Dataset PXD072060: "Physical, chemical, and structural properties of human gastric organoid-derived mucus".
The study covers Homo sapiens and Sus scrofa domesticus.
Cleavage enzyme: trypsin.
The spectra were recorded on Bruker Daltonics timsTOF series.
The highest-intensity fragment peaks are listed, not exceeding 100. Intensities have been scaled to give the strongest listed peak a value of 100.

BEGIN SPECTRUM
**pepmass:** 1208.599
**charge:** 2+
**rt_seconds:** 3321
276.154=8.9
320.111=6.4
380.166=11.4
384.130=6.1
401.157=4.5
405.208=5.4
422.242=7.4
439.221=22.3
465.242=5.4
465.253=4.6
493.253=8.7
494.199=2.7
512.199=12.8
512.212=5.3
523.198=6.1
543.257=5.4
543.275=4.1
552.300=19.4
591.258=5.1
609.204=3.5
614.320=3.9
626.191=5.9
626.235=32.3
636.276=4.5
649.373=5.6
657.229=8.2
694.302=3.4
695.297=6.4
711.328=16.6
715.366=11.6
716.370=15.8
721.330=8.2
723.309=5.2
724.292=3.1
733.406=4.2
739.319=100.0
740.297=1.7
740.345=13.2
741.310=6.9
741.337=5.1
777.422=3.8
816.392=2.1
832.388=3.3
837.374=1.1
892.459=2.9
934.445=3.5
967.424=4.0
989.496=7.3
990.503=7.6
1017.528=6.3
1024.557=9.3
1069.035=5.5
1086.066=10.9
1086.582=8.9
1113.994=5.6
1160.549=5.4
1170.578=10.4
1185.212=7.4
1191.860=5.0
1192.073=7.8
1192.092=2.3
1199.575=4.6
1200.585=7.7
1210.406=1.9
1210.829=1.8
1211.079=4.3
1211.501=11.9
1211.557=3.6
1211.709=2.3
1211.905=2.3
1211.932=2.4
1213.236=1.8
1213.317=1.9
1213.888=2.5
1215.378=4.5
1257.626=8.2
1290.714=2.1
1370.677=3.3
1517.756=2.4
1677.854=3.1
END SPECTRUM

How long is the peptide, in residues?
A total of 19 residues.

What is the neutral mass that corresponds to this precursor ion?
2415.183 Da, calculated as (m/z − 1.00728) × 2.

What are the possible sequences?
MDHQNIPPLNNLQWYIYEK [secure]

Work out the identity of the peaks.
276.154: y_2, 380.166: int(HQN), 384.130: b_3, 422.242: int(NIPP), 439.221: y_3, 493.253: int(HQNI), 512.199: b_4, 552.300: y_4, 609.204: b_5-NH3, 626.235: b_5, 711.328: a_6, 715.366: y_5, 739.319: b_6, 989.496: b_16(2+), 1160.549: b_10, 1199.575: precursor-H2O(2+), 1370.677: y_10, 1677.854: y_13

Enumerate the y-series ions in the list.
y2, y3, y4, y5, y10 and y13.

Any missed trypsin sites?
No, none.

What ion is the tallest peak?
m/z 739.319 corresponds to b_6, i.e. the first 6 residues (MDHQNI), charge 1+.

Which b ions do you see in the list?
b3, b4, b5, b6, b10 and b16.